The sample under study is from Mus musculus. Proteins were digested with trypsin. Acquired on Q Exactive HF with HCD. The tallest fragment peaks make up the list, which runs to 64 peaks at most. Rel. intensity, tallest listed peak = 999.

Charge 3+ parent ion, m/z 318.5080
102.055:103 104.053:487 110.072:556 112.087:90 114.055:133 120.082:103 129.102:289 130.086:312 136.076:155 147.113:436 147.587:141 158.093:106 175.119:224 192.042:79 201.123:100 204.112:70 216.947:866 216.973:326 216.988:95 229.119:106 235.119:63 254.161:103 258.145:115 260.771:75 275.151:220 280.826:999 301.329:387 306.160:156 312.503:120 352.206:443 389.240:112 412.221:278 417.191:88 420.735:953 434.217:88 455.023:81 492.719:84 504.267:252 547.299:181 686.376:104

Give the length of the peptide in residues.
Its length is 7 residues.

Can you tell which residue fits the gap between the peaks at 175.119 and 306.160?
Taking the difference yields 131.041, in agreement with methionine (M), residue mass 131.040.

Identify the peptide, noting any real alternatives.
(ac)-AHRLQMR 99%

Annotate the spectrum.
y(6)^3 at 280.826, y(6)^2 at 420.735, Imm-H at 110.072, Imm-M at 104.053, y(5)^2 at 352.206, y(6)-NH3^2 at 412.221, y(1) at 175.119, y(4) at 547.299, y(2) at 306.160, b(1) at 114.055, precursor-H2O^3 at 312.503, y(1)-NH3 at 158.093, y(5)-NH3 at 686.376, Imm-R-NH3 at 112.087, y(3)-NH3 at 417.191, y(3) at 434.217, b(3)^2 at 204.112